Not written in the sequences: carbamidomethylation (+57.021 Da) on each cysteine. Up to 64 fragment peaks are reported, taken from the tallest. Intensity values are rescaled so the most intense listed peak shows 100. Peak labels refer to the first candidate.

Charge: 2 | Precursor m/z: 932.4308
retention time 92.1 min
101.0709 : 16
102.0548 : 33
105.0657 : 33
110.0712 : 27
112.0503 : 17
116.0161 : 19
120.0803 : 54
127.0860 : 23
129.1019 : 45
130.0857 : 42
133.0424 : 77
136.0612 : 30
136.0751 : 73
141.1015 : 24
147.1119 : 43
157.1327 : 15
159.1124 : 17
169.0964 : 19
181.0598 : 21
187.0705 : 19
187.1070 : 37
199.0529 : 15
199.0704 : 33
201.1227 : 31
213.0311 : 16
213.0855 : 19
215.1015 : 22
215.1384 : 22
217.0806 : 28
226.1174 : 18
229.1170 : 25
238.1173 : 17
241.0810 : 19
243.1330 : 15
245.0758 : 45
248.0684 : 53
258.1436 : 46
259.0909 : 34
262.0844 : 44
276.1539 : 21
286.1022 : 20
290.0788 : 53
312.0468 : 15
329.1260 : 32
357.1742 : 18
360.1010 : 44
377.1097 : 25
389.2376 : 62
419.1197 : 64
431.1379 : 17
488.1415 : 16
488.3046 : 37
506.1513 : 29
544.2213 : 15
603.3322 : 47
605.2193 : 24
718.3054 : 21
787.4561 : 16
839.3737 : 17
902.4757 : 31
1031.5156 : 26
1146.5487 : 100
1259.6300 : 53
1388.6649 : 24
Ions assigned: 147.11 -> y1 +K; 276.15 -> y2 +E; 389.24 -> y3 +L; 488.30 -> y4 +V; 603.33 -> y5 +D; 787.46 -> y7 +AI; 902.48 -> y8 +D; 1031.52 -> y9 +E; 1146.55 -> y10 +D; 1259.63 -> y11 +I; 1388.66 -> y12 +E; 839.37 -> y14^2+ +CE; 187.11 -> b2 +VS; 605.22 -> b5 +CEE; 718.31 -> b6 +I; 129.10 -> y1-18; 130.09 -> y1-17; 258.14 -> y2-18; 169.10 -> b2-18; 329.13 -> b3-18; 159.11 -> a2; 360.10 -> DED internal; 377.11 -> SCE internal; 419.12 -> CEE internal; 431.14 -> DEDA internal; 506.15 -> SCEE internal; 102.05 -> immonium E; 133.04 -> immonium C(cam)
Rank 1: VSCEEIDEDAIDVLEK
Estimated confidence: 99%
Could also be: none
Modified residues: only the fixed ones; Theoretical neutral mass: 1862.8455 Da; Mass error: +0.8 ppm; Matched intensity: 52%; Bond coverage: 12 of 15; Neutral mass: 1862.847 Da

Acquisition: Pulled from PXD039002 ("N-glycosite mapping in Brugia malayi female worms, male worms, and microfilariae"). This one is from Brugia malayi. Sample conditions: material: microfilariae; time: microfilariae; treatment: PNGase F deglycosylation in 18O water; extract: total tryptic peptides (no enrichment). Peptides were produced with trypsin as the protease. The spectra come from Q Exactive, and fragmentation was by HCD.